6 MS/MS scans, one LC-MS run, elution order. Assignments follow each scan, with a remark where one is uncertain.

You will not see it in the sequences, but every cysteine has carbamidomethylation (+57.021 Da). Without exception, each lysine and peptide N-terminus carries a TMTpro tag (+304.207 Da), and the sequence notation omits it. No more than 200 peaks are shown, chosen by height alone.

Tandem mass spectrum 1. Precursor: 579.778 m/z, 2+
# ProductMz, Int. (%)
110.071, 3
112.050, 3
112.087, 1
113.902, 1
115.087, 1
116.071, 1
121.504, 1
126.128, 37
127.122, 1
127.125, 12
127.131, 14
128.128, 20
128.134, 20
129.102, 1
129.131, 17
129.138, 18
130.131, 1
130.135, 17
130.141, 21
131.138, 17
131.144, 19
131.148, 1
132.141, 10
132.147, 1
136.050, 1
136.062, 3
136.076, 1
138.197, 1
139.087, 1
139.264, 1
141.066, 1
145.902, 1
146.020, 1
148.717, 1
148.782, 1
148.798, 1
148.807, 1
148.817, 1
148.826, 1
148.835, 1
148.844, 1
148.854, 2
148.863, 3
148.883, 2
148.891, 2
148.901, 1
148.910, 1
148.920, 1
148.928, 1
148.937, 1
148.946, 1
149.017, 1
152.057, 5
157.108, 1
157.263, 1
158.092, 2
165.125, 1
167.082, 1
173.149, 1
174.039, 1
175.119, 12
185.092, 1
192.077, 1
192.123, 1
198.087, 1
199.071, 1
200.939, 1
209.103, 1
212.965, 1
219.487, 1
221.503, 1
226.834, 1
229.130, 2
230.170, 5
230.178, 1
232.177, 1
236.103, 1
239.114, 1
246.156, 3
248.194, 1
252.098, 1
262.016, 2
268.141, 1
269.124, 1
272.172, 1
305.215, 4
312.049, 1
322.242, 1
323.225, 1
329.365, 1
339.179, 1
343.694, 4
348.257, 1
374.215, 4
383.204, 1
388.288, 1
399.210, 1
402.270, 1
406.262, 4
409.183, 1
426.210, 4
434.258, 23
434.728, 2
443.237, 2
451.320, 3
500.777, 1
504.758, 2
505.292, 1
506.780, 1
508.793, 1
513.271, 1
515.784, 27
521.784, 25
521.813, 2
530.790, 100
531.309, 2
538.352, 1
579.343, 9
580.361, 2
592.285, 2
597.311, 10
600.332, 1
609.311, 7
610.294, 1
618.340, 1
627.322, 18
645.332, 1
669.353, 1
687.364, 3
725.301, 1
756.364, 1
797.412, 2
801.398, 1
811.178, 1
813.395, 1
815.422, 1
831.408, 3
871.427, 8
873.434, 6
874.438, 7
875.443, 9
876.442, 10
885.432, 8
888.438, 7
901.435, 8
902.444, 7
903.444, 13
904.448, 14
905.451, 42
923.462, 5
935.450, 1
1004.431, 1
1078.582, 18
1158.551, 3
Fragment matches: {"175.119": "y1", "246.156": "y2", "374.215": "y3", "725.301": "y6", "434.258": "b1", "531.309": "b2", "618.340": "b3", "157.108": "y1-H2O", "158.092": "y1-NH3", "229.130": "y2-NH3", "443.237": "y4-H3PO4", "627.322": "y6-H3PO4", "600.332": "b3-H2O", "687.364": "b4-H3PO4", "815.422": "b5-H3PO4", "406.262": "a1", "530.790": "p-H3PO4^2", "1158.551": "p", "112.087": "imm. R-NH3", "305.215": "intact tag", "126.128": "tag reporter", "127.122": "tag reporter", "127.125": "tag reporter", "127.131": "tag reporter", "128.128": "tag reporter", "128.134": "tag reporter", "129.131": "tag reporter", "129.138": "tag reporter", "130.131": "tag reporter", "130.135": "tag reporter", "130.141": "tag reporter", "131.138": "tag reporter", "131.144": "tag reporter", "131.148": "tag reporter", "132.141": "tag reporter", "132.147": "tag reporter"}
Suggested sequence: EPSS(ph)QAR
How sure: probable
Monoisotopic mass: 1157.5403 Da
Share of listed intensity explained: 54%

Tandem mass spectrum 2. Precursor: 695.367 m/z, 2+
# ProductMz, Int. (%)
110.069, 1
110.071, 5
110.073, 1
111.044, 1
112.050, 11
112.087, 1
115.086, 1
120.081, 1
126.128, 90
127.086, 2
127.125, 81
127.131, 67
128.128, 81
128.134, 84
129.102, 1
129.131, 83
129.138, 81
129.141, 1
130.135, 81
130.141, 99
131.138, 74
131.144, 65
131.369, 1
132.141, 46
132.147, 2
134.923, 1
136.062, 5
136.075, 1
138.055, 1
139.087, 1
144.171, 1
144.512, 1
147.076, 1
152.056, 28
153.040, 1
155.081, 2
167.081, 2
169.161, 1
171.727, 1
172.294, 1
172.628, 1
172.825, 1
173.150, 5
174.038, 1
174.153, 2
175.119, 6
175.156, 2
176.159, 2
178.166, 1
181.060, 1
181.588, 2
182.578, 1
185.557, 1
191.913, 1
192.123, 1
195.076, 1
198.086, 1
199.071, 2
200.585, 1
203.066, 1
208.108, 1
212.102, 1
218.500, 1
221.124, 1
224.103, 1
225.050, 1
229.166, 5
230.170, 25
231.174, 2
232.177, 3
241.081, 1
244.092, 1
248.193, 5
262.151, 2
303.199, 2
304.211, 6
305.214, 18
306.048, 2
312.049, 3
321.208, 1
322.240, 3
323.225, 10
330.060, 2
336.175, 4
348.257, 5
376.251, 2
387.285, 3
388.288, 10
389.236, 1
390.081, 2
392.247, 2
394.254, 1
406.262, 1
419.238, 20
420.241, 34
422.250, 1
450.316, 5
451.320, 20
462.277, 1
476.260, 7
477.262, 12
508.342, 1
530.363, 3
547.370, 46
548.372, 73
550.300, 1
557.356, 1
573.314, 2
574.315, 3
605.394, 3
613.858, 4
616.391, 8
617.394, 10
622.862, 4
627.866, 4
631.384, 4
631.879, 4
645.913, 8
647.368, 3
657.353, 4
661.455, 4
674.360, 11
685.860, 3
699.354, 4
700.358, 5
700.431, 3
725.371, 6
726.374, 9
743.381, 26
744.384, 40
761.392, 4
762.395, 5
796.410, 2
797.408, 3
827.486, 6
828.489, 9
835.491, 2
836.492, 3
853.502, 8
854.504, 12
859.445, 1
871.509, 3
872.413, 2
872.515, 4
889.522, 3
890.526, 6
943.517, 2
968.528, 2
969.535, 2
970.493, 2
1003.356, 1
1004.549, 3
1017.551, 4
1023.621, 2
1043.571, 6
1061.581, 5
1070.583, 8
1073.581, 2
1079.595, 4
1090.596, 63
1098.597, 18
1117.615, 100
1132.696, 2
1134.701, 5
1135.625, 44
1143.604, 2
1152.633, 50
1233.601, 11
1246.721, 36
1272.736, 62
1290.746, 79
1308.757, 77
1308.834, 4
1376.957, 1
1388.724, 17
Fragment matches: {"451.320": "y1", "548.372": "y2", "970.493": "y6", "420.241": "b1", "477.262": "b2", "574.315": "b3", "530.363": "y2-H2O", "617.394": "y3-H3PO4", "872.515": "y6-H3PO4", "657.353": "b4-H2O", "744.384": "b5-H3PO4", "392.247": "a1", "305.214": "intact tag", "126.128": "tag reporter", "127.125": "tag reporter", "127.131": "tag reporter", "128.128": "tag reporter", "128.134": "tag reporter", "129.131": "tag reporter", "129.138": "tag reporter", "129.141": "tag reporter", "130.135": "tag reporter", "130.141": "tag reporter", "131.138": "tag reporter", "131.144": "tag reporter", "132.141": "tag reporter", "132.147": "tag reporter"}
Suggested sequence: DGPTS(ph)PK
How sure: probable
Monoisotopic mass: 1388.7198 Da
Share of listed intensity explained: 51%

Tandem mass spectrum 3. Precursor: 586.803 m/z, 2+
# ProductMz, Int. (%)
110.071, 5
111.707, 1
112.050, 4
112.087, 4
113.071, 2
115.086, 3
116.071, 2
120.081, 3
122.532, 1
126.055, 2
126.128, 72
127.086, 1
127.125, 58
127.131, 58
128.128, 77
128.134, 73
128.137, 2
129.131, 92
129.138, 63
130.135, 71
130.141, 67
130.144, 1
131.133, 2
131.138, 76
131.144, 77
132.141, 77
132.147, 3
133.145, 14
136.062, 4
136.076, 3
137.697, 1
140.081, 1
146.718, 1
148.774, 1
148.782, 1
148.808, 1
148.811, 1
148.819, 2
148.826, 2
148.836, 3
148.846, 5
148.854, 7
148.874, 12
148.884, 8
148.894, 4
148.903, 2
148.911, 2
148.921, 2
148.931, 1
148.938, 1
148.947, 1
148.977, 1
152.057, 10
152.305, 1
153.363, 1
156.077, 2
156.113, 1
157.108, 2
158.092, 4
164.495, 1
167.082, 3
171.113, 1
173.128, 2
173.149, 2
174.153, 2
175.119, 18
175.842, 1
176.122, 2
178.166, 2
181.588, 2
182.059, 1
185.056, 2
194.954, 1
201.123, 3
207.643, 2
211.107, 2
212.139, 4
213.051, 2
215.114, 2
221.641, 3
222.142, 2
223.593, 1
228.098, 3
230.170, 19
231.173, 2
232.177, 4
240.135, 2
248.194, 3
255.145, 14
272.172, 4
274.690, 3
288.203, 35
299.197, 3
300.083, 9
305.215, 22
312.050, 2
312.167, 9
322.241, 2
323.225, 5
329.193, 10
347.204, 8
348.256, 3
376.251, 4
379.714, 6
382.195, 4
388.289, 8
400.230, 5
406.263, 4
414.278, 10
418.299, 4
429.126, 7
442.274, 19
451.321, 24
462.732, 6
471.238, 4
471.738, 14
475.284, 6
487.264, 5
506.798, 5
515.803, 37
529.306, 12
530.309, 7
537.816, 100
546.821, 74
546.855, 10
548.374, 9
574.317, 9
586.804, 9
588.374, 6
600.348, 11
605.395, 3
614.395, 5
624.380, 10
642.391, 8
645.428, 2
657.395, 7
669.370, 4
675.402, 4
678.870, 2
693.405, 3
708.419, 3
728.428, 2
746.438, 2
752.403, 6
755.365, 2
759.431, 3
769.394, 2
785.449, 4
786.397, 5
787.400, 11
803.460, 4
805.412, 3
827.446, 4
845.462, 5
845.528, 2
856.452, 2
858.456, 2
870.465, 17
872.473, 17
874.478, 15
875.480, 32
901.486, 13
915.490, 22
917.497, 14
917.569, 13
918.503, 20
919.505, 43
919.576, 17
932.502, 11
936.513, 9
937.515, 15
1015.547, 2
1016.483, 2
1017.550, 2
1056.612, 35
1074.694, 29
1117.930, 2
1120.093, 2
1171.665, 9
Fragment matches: {"175.119": "y1", "272.172": "y2", "329.193": "y3", "400.230": "y4", "487.264": "y5", "600.348": "y6", "406.263": "b1", "157.108": "y1-H2O", "158.092": "y1-NH3", "255.145": "y2-NH3", "312.167": "y3-NH3", "669.370": "y7-H3PO4", "475.284": "b2-H3PO4", "675.402": "b4-H3PO4", "755.365": "b4-H2O", "746.438": "b5-H3PO4", "803.460": "b6-H3PO4", "537.816": "p-H3PO4^2", "586.804": "p^2", "112.087": "imm. R-NH3", "305.215": "intact tag", "126.128": "tag reporter", "127.125": "tag reporter", "127.131": "tag reporter", "128.128": "tag reporter", "128.134": "tag reporter", "128.137": "tag reporter", "129.131": "tag reporter", "129.138": "tag reporter", "130.135": "tag reporter", "130.141": "tag reporter", "130.144": "tag reporter", "131.133": "tag reporter", "131.138": "tag reporter", "131.144": "tag reporter", "132.141": "tag reporter", "132.147": "tag reporter", "133.145": "tag reporter", "176.122": "y1 iso1"}
Suggested sequence: TS(ph)LSAGPR
How sure: secure
Monoisotopic mass: 1171.5923 Da
Share of listed intensity explained: 54%

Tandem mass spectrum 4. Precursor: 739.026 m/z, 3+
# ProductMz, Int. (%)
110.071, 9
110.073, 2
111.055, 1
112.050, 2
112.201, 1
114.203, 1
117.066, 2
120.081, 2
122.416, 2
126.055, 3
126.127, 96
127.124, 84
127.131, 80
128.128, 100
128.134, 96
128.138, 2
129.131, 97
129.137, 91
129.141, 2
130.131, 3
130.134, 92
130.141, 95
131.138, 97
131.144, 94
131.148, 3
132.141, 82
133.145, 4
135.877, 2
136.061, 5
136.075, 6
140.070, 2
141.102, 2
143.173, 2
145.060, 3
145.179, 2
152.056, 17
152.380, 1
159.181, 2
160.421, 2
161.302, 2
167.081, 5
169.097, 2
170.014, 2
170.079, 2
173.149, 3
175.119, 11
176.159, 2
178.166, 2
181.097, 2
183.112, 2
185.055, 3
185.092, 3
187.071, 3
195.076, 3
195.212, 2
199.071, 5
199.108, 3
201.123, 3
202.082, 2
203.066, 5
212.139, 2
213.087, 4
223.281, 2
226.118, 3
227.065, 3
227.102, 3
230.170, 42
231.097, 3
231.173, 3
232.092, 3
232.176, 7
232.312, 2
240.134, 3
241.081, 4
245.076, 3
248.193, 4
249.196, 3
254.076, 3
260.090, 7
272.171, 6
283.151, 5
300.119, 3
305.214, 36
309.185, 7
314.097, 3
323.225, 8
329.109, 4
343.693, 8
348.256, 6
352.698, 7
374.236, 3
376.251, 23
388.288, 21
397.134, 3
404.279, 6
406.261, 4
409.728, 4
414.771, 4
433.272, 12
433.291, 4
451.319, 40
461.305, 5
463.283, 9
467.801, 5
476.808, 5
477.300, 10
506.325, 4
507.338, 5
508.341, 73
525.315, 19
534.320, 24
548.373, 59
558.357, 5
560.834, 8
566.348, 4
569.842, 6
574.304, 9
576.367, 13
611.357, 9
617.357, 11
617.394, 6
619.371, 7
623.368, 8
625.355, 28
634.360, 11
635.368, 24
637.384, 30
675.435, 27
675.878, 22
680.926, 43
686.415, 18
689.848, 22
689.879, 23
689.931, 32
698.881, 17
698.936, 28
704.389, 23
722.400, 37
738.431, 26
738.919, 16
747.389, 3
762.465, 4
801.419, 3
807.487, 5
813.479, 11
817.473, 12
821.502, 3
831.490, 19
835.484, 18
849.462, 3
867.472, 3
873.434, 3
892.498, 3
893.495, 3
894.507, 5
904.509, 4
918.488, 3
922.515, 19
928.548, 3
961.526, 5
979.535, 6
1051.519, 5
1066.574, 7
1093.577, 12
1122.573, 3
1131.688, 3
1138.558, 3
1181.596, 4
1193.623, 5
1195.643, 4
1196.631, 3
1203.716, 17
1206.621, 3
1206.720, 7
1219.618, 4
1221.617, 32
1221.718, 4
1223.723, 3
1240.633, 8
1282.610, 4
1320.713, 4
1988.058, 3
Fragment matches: {"451.319": "y1", "508.341": "y2", "637.384": "y3", "867.472": "y5", "376.251": "b1", "463.283": "b2", "534.320": "b3", "635.368": "b4", "722.400": "b5", "835.484": "b6", "922.515": "b7", "979.535": "b8", "1066.574": "b9", "1181.596": "b10", "619.371": "y3-H2O", "849.462": "y5-H2O", "1051.519": "y7-H3PO4", "1138.558": "y8-H3PO4", "1282.610": "y10-H3PO4", "617.357": "b4-H2O", "704.389": "b5-H2O", "817.473": "b6-H2O", "904.509": "b7-H2O", "961.526": "b8-H2O", "348.256": "a1", "506.325": "a3", "807.487": "a6", "232.092": "int(SGS)", "260.090": "int(GSD)", "305.214": "intact tag", "126.127": "tag reporter", "127.124": "tag reporter", "127.131": "tag reporter", "128.128": "tag reporter", "128.134": "tag reporter", "128.138": "tag reporter", "129.131": "tag reporter", "129.137": "tag reporter", "129.141": "tag reporter", "130.131": "tag reporter", "130.134": "tag reporter", "130.141": "tag reporter", "131.138": "tag reporter", "131.144": "tag reporter", "131.148": "tag reporter", "132.141": "tag reporter", "133.145": "tag reporter"}
Suggested sequence: ASATSLSGSDS(ph)ETEGK
How sure: probable
Alternative assignments: ASATSLSGSDSET(ph)EGK (outside chance)
Localization is not certain.
Monoisotopic mass: 2214.0550 Da
Share of listed intensity explained: 61%

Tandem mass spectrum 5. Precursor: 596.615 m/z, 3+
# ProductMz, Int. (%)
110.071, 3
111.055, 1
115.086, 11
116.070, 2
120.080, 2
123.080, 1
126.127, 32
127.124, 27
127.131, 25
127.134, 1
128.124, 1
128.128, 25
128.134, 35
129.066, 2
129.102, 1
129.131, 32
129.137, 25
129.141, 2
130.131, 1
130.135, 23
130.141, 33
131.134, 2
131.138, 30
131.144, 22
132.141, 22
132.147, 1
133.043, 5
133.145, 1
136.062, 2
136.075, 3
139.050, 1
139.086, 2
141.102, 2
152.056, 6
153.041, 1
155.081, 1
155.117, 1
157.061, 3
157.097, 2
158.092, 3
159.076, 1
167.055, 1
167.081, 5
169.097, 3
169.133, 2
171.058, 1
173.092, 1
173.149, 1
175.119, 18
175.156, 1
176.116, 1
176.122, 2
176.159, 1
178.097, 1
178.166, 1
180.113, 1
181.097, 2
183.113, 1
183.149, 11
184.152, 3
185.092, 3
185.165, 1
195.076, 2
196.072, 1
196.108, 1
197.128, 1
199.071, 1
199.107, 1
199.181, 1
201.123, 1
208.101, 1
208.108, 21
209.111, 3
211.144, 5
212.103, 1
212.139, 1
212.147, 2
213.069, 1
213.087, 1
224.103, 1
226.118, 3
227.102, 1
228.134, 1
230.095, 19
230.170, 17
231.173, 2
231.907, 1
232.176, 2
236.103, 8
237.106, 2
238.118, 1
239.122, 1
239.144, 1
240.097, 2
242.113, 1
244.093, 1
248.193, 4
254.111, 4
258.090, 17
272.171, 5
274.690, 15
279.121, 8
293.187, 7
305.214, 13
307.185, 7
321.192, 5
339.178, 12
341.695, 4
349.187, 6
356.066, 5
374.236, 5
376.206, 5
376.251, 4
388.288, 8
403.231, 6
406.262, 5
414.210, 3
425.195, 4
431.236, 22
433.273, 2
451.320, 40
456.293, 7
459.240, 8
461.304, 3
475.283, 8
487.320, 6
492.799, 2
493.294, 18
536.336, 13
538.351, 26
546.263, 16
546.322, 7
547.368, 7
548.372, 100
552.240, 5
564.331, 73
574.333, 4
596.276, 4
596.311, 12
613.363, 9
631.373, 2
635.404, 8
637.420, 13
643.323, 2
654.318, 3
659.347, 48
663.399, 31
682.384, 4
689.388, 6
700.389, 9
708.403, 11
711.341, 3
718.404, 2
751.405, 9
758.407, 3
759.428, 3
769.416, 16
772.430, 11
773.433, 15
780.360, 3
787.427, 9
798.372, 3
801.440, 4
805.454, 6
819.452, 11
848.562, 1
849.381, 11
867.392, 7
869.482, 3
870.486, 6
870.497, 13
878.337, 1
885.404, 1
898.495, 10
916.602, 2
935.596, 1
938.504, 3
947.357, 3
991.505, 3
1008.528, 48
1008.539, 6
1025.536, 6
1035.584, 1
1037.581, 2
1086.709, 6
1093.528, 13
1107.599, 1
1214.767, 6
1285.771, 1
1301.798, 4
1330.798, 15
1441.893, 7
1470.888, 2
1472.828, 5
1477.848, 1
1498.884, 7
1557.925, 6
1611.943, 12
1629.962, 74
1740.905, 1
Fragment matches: {"451.320": "y1", "548.372": "y2", "274.690": "y2^2", "708.403": "y3", "805.454": "y4", "403.231": "y4^2", "487.320": "b2-H3PO4", "654.318": "b3-H3PO4", "711.341": "b4-H3PO4", "798.372": "b5-H3PO4", "878.337": "b5-H2O", "885.404": "b6-H3PO4", "133.043": "imm. C(cam)", "305.214": "intact tag", "126.127": "tag reporter", "127.124": "tag reporter", "127.131": "tag reporter", "127.134": "tag reporter", "128.124": "tag reporter", "128.128": "tag reporter", "128.134": "tag reporter", "129.131": "tag reporter", "129.137": "tag reporter", "129.141": "tag reporter", "130.131": "tag reporter", "130.135": "tag reporter", "130.141": "tag reporter", "131.134": "tag reporter", "131.138": "tag reporter", "131.144": "tag reporter", "132.141": "tag reporter", "132.147": "tag reporter", "133.145": "tag reporter"}
Suggested sequence: S(ph)LS(ph)GSSPCPK
How sure: favoured
Alternative assignments: S(ph)LSGSS(ph)PCPK (outside chance); S(ph)LSGS(ph)SPCPK (outside chance)
Localization is not certain.

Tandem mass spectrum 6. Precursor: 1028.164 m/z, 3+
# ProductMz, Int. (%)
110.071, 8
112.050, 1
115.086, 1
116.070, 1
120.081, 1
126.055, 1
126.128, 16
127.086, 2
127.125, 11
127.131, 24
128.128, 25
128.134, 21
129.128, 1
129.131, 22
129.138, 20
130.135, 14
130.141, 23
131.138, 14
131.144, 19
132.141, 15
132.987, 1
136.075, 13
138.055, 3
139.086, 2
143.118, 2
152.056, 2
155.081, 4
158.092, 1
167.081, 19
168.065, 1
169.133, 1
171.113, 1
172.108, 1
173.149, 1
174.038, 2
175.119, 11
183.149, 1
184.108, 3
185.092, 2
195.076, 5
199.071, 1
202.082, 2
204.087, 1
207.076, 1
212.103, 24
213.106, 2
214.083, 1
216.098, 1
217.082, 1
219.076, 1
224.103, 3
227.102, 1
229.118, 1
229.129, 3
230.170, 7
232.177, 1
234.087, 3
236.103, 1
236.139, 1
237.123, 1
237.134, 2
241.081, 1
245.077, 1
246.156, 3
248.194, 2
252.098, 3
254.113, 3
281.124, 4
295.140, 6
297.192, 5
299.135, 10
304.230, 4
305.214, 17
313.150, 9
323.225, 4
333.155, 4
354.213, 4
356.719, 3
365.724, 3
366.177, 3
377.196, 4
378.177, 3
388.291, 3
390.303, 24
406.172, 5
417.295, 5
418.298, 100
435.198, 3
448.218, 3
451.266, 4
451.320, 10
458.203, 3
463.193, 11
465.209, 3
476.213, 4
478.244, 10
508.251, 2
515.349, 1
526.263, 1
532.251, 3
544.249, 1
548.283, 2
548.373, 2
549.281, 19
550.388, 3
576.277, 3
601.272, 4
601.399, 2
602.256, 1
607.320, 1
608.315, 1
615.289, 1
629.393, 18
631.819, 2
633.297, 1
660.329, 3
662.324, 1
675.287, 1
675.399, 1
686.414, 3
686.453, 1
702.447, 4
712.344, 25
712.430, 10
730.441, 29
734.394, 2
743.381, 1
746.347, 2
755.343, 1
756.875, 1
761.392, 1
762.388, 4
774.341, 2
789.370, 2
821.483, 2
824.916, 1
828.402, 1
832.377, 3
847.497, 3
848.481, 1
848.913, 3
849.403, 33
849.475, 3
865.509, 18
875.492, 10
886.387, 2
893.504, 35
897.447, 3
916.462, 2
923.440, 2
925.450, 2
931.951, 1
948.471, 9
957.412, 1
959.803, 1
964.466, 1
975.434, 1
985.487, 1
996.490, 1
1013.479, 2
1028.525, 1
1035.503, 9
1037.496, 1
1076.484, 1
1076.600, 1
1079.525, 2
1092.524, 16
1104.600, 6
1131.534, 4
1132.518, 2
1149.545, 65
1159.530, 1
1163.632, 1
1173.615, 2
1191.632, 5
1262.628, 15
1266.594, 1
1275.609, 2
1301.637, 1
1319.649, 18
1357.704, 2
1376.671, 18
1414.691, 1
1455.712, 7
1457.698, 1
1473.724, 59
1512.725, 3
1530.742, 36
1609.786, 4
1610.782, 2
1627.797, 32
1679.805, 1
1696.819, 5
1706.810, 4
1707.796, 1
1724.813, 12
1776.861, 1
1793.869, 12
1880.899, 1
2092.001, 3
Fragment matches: {"175.119": "y1", "246.156": "y2", "377.196": "y3", "478.244": "y4", "549.281": "y5", "712.344": "y6", "849.403": "y7", "948.471": "y8", "1035.503": "y9", "1092.524": "y10", "1149.545": "y11", "1262.628": "y12", "631.819": "y12^2", "1319.649": "y13", "660.329": "y13^2", "1376.671": "y14", "1473.724": "y15", "1530.742": "y16", "1627.797": "y17", "418.298": "b1", "515.349": "b2", "629.393": "b3", "730.441": "b4", "893.504": "b5", "1104.600": "b7", "1191.632": "b8", "1706.810": "b13", "158.092": "y1-NH3", "229.129": "y2-NH3", "532.251": "y5-NH3", "832.377": "y7-NH3", "1131.534": "y11-H2O", "1132.518": "y11-NH3", "1301.637": "y13-H2O", "1455.712": "y15-H2O", "1512.725": "y16-H2O", "756.875": "y16-H2O^2", "1696.819": "y18-H3PO4", "848.913": "y18-H3PO4^2", "1793.869": "y19-H3PO4", "897.447": "y19-H3PO4^2", "1880.899": "y20-H3PO4", "2092.001": "y22-H3PO4", "712.430": "b4-H2O", "875.492": "b5-H2O", "1173.615": "b8-H2O", "1357.704": "b10-H3PO4", "390.303": "a1", "601.399": "a3", "702.447": "a4", "865.509": "a5", "1076.600": "a7", "1163.632": "a8", "127.086": "int(PG-CO)", "143.118": "int(GL-CO)", "155.081": "int(PG)", "167.081": "int(SP-H2O)", "171.113": "int(GL)", "184.108": "int(PN-CO)", "185.092": "int(SP)", "202.082": "int(NS)", "212.103": "int(PN)", "216.098": "int(NT)", "237.134": "int(VH)", "281.124": "int(PNS-H2O)", "295.140": "int(PNT-H2O)", "299.135": "int(PNS)", "313.150": "int(PNT)", "366.177": "int(PGPGG)", "476.213": "int(PNTY)", "110.071": "imm. H", "136.075": "imm. Y", "305.214": "intact tag", "126.128": "tag reporter", "127.125": "tag reporter", "127.131": "tag reporter", "128.128": "tag reporter", "128.134": "tag reporter", "129.128": "tag reporter", "129.131": "tag reporter", "129.138": "tag reporter", "130.135": "tag reporter", "130.141": "tag reporter", "131.138": "tag reporter", "131.144": "tag reporter", "132.141": "tag reporter", "213.106": "int(PN) iso1"}
Suggested sequence: LPNTYPNSPS(ph)PGPGGLGGSVHYATMAR
How sure: secure
Monoisotopic mass: 3081.4704 Da
Share of listed intensity explained: 81%

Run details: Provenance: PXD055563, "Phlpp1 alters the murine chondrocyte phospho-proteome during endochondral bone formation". organism=Mus musculus. The study asks whether the phosphatases Phlpp1 and Phlpp2 regulate endochondral ossification and how their loss changes chondrocyte signaling. Chondrocytes from wild type, Phlpp1-/-, Phlpp2-/- and Phlpp1/2 double knockout mice were profiled by TMTpro-multiplexed total and phospho-proteomics, alongside transcriptomics. Conditions of this sample: material: chondrocytes; extract: phosphopeptide enriched (Fe-NTA); fraction: 03. Digestion of the proteins employed trypsin. Instrument: Orbitrap Fusion Lumos.